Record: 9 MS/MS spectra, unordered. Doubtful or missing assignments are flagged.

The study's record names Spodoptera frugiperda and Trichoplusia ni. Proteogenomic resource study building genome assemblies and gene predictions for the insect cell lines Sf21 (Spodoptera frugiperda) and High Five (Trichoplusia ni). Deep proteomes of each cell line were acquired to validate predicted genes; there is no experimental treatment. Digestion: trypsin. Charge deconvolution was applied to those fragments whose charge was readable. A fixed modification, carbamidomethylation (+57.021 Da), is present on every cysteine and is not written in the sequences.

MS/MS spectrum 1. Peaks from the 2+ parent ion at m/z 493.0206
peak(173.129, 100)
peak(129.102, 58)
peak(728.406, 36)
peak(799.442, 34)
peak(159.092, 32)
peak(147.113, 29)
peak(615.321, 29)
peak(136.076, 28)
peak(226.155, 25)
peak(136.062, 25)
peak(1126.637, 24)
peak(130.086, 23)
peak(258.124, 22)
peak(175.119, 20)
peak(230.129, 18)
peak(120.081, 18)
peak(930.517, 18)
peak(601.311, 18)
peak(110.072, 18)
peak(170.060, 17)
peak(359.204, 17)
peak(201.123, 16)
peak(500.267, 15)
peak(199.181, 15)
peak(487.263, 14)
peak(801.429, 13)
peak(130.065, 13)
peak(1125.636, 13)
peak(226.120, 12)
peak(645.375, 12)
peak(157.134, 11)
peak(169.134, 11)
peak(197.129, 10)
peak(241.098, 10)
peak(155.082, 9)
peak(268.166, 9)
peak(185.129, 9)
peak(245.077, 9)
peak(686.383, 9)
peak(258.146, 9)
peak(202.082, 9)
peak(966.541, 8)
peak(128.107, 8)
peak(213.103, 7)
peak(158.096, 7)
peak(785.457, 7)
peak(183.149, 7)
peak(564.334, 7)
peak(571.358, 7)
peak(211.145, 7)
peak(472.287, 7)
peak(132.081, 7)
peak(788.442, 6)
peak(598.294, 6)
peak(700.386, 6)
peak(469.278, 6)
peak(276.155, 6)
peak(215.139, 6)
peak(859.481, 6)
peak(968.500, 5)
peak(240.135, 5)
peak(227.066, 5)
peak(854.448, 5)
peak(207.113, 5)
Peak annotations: no ion series assigned
Sequence: unidentified

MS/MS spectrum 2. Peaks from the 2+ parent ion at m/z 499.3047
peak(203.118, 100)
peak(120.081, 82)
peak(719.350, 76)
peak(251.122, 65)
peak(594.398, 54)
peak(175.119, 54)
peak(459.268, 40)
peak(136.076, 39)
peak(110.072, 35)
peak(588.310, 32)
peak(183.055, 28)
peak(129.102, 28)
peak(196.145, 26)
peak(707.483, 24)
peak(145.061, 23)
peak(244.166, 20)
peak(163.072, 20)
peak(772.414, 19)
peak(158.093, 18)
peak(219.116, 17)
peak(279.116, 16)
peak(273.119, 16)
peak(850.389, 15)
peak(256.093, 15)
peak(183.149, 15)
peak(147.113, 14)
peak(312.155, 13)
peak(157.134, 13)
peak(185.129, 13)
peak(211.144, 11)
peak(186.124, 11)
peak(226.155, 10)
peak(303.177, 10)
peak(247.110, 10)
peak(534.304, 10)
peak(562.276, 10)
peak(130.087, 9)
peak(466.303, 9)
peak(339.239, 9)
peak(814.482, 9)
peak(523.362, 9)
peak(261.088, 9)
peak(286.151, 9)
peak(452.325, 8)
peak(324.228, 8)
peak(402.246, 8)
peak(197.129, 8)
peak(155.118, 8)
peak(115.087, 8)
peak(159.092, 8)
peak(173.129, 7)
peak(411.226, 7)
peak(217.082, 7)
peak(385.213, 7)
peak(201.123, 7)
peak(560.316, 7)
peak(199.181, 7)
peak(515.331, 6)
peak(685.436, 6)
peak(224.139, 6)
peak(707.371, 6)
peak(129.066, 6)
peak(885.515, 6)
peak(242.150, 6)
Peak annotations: no ion series assigned
Sequence: unknown

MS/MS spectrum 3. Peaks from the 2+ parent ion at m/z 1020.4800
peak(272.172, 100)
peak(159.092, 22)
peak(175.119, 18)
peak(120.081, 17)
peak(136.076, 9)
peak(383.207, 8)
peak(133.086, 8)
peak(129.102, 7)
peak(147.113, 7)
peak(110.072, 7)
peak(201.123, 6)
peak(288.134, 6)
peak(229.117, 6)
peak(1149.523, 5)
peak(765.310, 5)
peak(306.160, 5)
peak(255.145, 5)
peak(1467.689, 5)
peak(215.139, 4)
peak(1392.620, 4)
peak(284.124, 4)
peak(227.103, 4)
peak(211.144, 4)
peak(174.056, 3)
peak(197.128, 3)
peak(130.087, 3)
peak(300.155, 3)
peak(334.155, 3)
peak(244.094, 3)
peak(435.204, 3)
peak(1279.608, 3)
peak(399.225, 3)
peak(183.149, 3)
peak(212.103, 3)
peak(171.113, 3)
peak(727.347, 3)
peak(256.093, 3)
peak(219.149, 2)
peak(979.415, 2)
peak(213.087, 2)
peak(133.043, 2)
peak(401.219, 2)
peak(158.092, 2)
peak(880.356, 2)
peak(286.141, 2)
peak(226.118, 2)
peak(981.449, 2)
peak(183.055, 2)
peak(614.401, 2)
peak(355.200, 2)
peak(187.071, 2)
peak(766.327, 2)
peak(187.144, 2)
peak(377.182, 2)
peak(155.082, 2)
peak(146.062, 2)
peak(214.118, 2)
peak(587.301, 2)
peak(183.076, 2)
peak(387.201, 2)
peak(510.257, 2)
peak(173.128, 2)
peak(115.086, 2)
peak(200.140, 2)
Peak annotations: no ion series assigned
Sequence: unknown

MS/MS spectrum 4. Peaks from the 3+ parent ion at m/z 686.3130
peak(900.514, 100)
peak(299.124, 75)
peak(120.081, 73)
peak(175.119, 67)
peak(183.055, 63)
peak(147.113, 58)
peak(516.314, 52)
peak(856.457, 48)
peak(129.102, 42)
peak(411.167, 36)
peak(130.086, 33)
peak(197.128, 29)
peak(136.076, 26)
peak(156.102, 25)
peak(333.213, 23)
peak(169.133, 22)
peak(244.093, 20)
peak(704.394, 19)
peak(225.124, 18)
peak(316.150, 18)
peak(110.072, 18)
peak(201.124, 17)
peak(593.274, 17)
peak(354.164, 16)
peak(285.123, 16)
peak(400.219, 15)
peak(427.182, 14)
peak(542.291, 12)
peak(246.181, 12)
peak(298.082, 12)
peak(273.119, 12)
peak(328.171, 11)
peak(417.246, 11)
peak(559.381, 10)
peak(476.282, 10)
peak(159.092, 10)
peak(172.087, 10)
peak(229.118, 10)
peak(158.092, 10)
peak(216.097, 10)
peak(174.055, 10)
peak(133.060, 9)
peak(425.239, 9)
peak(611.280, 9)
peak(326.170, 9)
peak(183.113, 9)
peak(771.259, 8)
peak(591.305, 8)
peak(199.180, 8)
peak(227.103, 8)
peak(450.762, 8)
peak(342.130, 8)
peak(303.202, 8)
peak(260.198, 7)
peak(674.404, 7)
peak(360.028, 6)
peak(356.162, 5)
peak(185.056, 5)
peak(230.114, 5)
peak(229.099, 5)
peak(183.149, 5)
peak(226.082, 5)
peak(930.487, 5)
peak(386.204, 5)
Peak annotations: no ion series assigned
Sequence: unidentified

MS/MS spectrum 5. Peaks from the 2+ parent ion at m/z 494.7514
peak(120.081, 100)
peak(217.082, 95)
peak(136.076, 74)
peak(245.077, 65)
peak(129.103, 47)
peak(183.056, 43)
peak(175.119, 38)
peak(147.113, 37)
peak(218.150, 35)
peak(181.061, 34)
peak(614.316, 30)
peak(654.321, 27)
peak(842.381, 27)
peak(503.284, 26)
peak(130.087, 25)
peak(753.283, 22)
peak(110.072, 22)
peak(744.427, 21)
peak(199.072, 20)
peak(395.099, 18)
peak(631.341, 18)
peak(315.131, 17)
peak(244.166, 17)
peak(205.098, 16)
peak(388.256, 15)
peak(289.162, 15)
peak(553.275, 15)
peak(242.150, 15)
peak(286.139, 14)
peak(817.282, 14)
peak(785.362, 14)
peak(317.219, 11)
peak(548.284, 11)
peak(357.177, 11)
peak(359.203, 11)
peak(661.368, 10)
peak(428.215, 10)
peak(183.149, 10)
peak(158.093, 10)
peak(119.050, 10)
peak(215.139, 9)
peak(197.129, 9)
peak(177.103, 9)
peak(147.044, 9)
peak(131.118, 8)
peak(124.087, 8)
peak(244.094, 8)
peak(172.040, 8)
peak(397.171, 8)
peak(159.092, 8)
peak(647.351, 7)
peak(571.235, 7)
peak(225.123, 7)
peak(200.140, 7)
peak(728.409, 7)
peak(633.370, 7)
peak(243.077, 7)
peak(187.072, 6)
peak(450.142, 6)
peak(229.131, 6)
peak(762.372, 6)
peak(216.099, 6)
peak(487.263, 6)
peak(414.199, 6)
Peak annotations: a2 = 217.08 | b2 = 245.08 | y1-H2O = 129.10 | y1 = 147.11 | y2 = 218.15 | y6-NH3 = 614.32 | y5 = 503.28 | y1-NH3 = 130.09 | y7 = 744.43 | y6 = 631.34 | int QDA = 315.13 | y4 = 388.26 | int AVA = 242.15 | int DAV = 286.14 | y3 = 317.22 | int LQD = 357.18 | int LQDA = 428.22 | y2-H2O = 200.14 | int QDAV = 414.20
Sequence: DELQDAVAK (99%)
Share of listed intensity explained: 41%

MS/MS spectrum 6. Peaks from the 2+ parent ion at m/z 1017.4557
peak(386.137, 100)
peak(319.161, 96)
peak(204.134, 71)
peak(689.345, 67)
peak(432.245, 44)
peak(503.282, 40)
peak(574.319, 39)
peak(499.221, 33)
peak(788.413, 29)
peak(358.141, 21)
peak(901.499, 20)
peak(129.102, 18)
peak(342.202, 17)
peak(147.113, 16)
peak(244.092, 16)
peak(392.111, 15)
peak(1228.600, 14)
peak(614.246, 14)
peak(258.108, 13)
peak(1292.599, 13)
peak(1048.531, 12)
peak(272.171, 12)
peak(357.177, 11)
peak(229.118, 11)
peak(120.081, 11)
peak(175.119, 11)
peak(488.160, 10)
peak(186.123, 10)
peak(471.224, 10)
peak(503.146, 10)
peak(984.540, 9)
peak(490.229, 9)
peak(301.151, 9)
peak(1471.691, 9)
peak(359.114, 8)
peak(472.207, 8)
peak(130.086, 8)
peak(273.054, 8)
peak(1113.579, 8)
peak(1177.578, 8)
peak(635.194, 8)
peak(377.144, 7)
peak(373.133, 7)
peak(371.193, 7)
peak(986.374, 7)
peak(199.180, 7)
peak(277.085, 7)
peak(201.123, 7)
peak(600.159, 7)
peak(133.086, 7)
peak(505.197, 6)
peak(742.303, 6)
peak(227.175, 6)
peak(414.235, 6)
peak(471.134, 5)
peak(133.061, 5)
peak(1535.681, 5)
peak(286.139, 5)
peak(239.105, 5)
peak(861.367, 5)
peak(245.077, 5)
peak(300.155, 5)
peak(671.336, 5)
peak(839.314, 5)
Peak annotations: no ion series assigned
Sequence: no confident match

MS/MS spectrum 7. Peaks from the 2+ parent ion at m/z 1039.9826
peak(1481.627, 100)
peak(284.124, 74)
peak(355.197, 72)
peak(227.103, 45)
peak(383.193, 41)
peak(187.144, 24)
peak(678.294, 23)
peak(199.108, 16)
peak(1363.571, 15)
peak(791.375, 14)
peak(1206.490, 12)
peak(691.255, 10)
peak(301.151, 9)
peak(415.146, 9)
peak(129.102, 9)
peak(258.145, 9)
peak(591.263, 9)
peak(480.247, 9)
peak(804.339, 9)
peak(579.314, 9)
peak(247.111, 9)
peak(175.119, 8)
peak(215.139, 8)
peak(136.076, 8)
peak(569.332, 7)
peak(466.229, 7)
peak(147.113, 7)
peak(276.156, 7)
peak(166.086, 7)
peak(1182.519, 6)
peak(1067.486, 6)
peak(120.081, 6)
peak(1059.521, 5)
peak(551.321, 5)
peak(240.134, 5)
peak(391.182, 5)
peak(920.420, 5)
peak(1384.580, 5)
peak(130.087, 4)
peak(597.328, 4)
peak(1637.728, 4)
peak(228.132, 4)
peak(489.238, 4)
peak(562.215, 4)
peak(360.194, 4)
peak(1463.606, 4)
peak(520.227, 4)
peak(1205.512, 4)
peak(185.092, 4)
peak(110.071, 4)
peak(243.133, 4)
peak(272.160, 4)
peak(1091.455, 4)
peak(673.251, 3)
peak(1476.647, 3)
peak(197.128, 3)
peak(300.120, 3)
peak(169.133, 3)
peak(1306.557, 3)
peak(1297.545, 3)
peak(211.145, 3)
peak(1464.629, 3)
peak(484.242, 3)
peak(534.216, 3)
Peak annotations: no ion series assigned
Sequence: none found

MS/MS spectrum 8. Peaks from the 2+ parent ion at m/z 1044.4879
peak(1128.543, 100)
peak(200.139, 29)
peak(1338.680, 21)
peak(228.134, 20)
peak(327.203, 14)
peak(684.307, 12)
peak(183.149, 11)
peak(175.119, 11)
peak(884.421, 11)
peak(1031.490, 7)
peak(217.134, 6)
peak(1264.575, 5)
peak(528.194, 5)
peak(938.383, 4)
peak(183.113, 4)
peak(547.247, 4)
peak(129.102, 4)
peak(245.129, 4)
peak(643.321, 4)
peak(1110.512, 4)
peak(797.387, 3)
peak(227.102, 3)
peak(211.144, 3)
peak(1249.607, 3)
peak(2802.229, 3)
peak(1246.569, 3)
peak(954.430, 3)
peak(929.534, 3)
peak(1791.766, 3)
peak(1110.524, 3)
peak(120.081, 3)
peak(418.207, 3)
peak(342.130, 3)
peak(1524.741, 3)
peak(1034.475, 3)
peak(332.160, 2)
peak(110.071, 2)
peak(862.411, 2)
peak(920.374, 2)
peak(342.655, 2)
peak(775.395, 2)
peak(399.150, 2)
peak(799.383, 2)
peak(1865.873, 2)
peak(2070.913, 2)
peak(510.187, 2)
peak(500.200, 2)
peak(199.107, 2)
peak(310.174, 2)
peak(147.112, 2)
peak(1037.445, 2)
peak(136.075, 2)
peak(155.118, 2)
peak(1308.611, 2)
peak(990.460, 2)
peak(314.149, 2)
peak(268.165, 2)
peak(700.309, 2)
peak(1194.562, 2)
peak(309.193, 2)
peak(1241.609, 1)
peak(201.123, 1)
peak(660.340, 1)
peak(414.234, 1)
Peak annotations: y1 = 175.12 | a2 = 217.13 | b2 = 245.13 | imm F = 120.08 | y7 = 862.41 | y6 = 775.40 | y11 = 1308.61 | y8 = 990.46 | y10 = 1194.56
Sequence: FPTM[Oxidation]SSLNGFQSPQNFNR (75%)

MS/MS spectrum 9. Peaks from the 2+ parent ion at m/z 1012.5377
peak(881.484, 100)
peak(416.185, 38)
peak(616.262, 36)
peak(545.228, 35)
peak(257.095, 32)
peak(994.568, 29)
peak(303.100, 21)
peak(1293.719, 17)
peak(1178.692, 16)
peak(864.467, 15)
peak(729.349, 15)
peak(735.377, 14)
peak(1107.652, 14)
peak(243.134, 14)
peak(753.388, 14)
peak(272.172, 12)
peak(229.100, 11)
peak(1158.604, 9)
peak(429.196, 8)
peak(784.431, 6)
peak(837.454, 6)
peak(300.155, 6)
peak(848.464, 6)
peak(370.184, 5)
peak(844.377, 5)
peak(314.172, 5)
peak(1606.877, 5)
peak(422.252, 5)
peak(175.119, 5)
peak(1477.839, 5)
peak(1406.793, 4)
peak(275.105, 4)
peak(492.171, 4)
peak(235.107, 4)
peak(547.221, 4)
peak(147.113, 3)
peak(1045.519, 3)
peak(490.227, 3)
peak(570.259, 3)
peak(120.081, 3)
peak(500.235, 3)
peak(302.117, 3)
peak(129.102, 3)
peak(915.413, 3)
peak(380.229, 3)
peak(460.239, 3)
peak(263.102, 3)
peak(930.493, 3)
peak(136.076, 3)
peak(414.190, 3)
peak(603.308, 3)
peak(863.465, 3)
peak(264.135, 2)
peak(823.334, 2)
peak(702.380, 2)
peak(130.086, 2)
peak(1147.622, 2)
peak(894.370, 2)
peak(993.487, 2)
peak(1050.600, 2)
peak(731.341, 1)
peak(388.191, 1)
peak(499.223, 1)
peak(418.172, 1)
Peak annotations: no ion series assigned
Sequence: unknown